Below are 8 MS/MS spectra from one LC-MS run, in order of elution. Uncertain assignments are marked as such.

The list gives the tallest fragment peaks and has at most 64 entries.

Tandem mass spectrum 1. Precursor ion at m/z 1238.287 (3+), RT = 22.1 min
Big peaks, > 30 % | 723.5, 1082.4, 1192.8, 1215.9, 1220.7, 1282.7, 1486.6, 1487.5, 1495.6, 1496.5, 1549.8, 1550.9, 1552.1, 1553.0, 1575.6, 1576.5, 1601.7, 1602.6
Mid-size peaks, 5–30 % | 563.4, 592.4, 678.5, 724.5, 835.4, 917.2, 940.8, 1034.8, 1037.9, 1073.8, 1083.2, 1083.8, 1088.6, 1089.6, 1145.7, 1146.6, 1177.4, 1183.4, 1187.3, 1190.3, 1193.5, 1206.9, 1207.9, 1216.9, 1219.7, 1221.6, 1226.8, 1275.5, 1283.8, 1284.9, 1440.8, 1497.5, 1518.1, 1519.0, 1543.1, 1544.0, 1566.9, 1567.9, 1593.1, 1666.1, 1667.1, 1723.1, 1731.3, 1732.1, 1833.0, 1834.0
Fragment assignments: 563.4 y4, 678.5 y5, 1550.9 y13, 1215.9 y21(2+), 1495.6 y26(2+), 1552.1 y27(2+), 1601.7 y28(2+), 1666.1 y29(2+), 1192.8 y31(3+), 723.5 b6, 1145.7 b10, 1282.7 b11, 940.8 b16(2+), 1082.4 b19(2+), 1190.3 b21(2+), 1575.6 b28(2+), 1183.4 b31(3+), 592.4 b5-H2O, 1566.9 b28-H2O(2+), 724.5 b6+i, 1146.6 b10+i, 1283.8 b11+i
Top candidate: HNMKVLPGMHHPIQMKPADSEKN[Deamidated]NAVEDRKLF
ID confidence: 30%
Runners-up: HNMKVLPGMHHPIQMKPADSEKNN[Deamidated]AVEDRKLF (20%); HNMKVLPGMHHPIQMKPADSEKNNAVEDRKLF isolated at M+1 (15%); HNMKVLPGMHHPIQ[Deamidated]MKPADSEKNNAVEDRKLF (10%); other (25%)

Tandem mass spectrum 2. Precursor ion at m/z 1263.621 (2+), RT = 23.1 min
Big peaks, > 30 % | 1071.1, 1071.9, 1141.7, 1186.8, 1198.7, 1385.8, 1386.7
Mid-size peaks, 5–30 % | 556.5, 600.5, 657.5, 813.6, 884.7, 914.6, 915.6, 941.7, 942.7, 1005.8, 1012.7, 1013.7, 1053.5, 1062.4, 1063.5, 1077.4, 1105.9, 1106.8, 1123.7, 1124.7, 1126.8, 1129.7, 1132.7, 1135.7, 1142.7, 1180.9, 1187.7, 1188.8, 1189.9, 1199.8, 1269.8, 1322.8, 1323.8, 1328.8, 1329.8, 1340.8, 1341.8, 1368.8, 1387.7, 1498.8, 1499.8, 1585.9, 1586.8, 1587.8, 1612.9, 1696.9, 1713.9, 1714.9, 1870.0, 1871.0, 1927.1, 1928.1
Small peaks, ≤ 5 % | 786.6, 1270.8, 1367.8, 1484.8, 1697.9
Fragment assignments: 600.5 y6, 786.6 y8, 914.6 y9, 1129.7 y11, 1186.8 y12, 1328.8 y14, 1385.8 y15, 1498.8 y16, 1585.9 y17, 1713.9 y18, 813.6 b7, 941.7 b8, 1141.7 b10, 1198.7 b11, 1269.8 b12, 1340.8 b13, 1484.8 b15, 1612.9 b16, 1870.0 b18, 1927.1 b19, 1012.7 b20(2+), 1077.4 b21(2+), 1367.8 y15-H2O, 1368.8 y15-NH3, 1696.9 y18-NH3, 1123.7 b10-H2O, 1322.8 b13-H2O, 556.5 a5, 657.5 y7 or a6, 915.6 y9+i, 942.7 b8+i, 1187.7 y12+i, 1199.8 b11+i, 1270.8 b12+i, 1329.8 y14+i, 1341.8 b13+i, 1386.7 y15+i, 1499.8 y16+i, 1586.8 y17+i, 1697.9 y18-NH3+i, 1714.9 y18+i, 1871.0 b18+i, 1928.1 b19+i
Top candidate: NQN[Deamidated]LLTQQSIGAAGSQKEGPEGANL
ID confidence: 50%
Runners-up: N[Deamidated]QNLLTQQSIGAAGSQKEGPEGANL (25%); NQNLLTQ[Deamidated]QSIGAAGSQKEGPEGANL (10%); NQNLLTQQ[Deamidated]SIGAAGSQKEGPEGANL (10%)
Same sequence; the site is what is uncertain.
Protein match: CUGBP Elav-like family member 1 (CELF1, Q92879)
Protein's organism: Homo sapiens

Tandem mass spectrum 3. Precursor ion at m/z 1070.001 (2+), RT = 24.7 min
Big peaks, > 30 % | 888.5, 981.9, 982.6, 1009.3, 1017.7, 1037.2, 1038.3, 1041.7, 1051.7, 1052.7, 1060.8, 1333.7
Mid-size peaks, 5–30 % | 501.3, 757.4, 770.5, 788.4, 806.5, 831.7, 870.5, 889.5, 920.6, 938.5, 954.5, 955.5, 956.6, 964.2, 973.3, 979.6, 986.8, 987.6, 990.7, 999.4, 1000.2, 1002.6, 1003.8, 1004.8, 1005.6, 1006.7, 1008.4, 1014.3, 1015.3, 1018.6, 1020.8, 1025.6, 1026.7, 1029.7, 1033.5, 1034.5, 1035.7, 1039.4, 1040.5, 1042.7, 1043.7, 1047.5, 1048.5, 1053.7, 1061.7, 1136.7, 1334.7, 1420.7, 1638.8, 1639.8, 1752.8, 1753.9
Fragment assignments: 501.3 y5, 888.5 y9, 1333.7 y14, 1420.7 y15, 806.5 b9, 990.7 b11, 1638.8 b18, 1752.8 b19, 870.5 y9-H2O, 788.4 b9-H2O, 1060.8 prec-H2O(2+), 889.5 y9+i, 1334.7 y14+i, 1639.8 b18+i, 1753.9 b19+i
Top candidate: SVLTSSGSSPSSSSSNSVNPIAS
ID confidence: 90%
Monoisotopic mass: 2137.9975 Da
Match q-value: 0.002
Protein match: CUGBP Elav-like family member 1 (CELF1, Q92879)
Protein's organism: Homo sapiens
Residues whose order the peaks leave open: S1-S8, P10-S11, S15-V18, P20-S23

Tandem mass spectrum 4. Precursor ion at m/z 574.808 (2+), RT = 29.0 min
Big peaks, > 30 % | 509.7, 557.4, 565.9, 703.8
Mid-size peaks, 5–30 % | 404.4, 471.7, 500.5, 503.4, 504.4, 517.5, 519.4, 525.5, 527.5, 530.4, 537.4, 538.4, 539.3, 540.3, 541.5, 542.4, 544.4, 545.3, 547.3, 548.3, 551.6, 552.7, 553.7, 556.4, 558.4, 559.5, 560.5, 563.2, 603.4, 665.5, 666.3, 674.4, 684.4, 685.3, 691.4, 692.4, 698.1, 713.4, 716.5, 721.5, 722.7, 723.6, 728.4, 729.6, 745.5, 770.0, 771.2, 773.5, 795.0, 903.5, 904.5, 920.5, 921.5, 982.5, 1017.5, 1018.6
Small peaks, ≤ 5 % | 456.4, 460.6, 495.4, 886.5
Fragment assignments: 404.4 y4, 503.4 y5, 716.5 y7, 773.5 y8, 920.5 y9, 1017.5 y10, 509.7 y10(2+), 547.3 b5, 745.5 b7, 903.5 b9, 728.4 b7-NH3, 886.5 b9-NH3, 565.9 prec-H2O(2+), 904.5 b9+i, 921.5 y9+i, 1018.6 y10+i
Top candidate: MPFGNVVSAKV
ID confidence: 99%
Monoisotopic mass: 1147.6060 Da
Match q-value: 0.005
Protein match: CUGBP Elav-like family member 1 (CELF1, Q92879)
Protein's organism: Homo sapiens
Residues whose order the peaks leave open: S8-A9, K10-V11

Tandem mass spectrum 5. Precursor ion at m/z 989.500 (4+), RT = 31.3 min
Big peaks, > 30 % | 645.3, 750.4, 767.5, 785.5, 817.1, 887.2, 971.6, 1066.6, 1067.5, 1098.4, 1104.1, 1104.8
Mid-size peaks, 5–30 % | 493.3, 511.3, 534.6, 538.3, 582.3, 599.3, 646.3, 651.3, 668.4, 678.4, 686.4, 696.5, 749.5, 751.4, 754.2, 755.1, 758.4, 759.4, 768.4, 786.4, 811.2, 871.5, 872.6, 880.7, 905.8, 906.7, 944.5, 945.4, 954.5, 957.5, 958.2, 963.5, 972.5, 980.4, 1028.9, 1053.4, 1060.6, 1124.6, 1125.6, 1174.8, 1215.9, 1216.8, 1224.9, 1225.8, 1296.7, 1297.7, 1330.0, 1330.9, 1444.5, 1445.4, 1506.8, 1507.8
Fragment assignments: 645.3 y5, 758.4 y6, 871.5 y7, 534.6 y9(2+), 1124.6 y10, 1296.7 y12, 1506.8 y14, 1053.4 b18(2+), 1224.9 b21(2+), 817.1 b21(3+), 1330.0 b23(2+), 887.2 b23(3+), 1444.5 b26(2+), 963.5 b26(3+), 1066.6 b29(3+), 1104.1 b30(3+), 1215.9 b21-H2O(2+), 754.2 y14(2+) or y20-H2O(3+), 646.3 y5+i, 759.4 y6+i, 872.6 y7+i, 1125.6 y10+i, 1297.7 y12+i, 1507.8 y14+i
Top candidate: KIRHNIEDGSVQLADHYQQNTPIGDGPVLLPDNHY isolated at M+1
ID confidence: 55%
Runners-up: KIRHN[Deamidated]IEDGSVQLADHYQQNTPIGDGPVLLPDNHY (15%); KIRHNIEDGSVQLADHYQQN[Deamidated]TPIGDGPVLLPDNHY (10%); other (20%)
The extra dalton could be deamidation or an isotope peak.

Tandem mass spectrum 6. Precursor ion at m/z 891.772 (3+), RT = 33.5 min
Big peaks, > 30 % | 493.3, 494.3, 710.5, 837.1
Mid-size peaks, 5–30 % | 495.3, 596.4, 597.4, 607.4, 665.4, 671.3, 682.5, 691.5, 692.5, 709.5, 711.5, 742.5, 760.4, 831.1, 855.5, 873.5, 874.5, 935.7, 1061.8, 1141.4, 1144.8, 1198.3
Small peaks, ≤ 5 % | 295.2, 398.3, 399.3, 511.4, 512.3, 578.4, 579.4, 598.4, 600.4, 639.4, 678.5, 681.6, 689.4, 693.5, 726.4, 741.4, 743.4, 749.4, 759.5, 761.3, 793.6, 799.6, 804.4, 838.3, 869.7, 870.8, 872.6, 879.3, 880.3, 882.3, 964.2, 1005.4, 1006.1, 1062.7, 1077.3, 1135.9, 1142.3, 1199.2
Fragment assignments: no assignments
Top candidate: not identified

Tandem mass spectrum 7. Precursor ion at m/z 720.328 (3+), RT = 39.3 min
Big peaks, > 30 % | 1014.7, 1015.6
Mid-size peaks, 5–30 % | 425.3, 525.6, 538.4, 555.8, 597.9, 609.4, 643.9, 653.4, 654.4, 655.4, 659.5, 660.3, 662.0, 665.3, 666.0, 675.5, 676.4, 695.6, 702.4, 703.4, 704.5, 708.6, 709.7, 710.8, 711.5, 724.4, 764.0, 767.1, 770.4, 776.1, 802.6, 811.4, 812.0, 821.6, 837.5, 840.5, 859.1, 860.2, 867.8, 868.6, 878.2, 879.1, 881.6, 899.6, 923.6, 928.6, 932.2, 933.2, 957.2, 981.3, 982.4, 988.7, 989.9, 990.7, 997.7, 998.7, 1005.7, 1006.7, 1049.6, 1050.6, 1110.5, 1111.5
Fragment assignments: 425.3 y3, 538.4 y4, 609.4 y5, 724.4 y6, 837.5 y7, 1049.6 y9, 525.6 y9(2+), 695.6 y12(2+), 764.0 y13(2+), 821.6 y14(2+), 878.2 y15(2+), 928.6 y16(2+), 957.2 y17(2+), 1014.7 y18(2+), 770.4 b7, 982.4 b9, 1110.5 b10, 555.8 b10(2+), 662.0 b12(2+), 776.1 b14(2+), 811.4 b15(2+), 932.2 b17(2+), 997.7 b18(2+), 1050.6 y9+i, 1111.5 b10+i
Top candidate: MN[Deamidated]GTLDHPDQPDLDAIKMF
ID confidence: 90%
Monoisotopic mass: 2157.9711 Da
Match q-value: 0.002
Protein match: CUGBP Elav-like family member 1 (CELF1, Q92879)
Protein's organism: Homo sapiens
Residues whose order the peaks leave open: P8-D9, P11-D12

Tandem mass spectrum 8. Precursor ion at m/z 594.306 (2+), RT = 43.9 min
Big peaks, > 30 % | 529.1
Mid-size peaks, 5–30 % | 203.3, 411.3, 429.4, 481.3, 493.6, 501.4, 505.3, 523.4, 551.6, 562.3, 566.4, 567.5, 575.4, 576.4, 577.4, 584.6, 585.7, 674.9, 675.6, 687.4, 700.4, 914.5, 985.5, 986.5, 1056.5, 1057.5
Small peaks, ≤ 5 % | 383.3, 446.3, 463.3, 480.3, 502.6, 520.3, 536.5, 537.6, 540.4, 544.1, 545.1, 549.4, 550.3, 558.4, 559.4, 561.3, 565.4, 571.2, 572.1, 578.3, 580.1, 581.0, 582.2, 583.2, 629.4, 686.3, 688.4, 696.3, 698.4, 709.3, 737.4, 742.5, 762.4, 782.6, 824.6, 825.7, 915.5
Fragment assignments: 203.3 y2, 501.4 y5, 629.4 y6, 742.5 y7, 446.3 b4, 559.4 b5, 687.4 b6, 914.5 b8, 985.5 b9, 1056.5 b10, 502.6 y5+i, 688.4 b6+i, 915.5 b8+i, 986.5 b9+i, 1057.5 b10+i
Top candidate: N[Deamidated]AMQLQNLAAL
ID confidence: 85%
Runners-up: NAMQ[Deamidated]LQNLAAL (10%)
Same sequence; the site is what is uncertain.
Monoisotopic mass: 1186.6016 Da
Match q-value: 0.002
Protein match: CUGBP Elav-like family member 1 (CELF1, Q92879)
Protein's organism: Homo sapiens
Residues whose order the peaks leave open: N1-Q4, N7-L8

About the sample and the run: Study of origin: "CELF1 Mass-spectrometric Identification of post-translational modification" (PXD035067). The sample analysed here came from Homo sapiens. The study asks how phosphorylation controls the stability of the RNA-binding protein CELF1 during epithelial-to-mesenchymal transition of breast epithelial cells. GFP-tagged CELF1 was expressed in MCF-10A cells treated with TGF-beta and the proteasome inhibitor MG-132, pulled down with GFP-trap, gel-purified and digested separately with trypsin or chymotrypsin to map post-translational modification sites. GFP-trap immunoprecipitation of GFP-CELF1, SDS-PAGE gel excision (50-120 kDa), trypsin or chymotrypsin digestion; nano-LC C18 45 min gradient, Orbitrap Fusion Lumos DDA top 30, CID ion trap MS/MS; Mascot search with phospho and GlyGly modifications. The sample: strain: MCF-10A; material: cells, GFP-CELF1 immunoprecipitate gel band; genotype: overexpression of GFP-tagged wild-type CELF1; extract: chymotrypsin digest. Proteolysis was carried out with chymotrypsin. MS2 spectra: CID, acquired on Orbitrap Fusion Lumos. The fragment scans are low resolution (about ±0.5 m/z).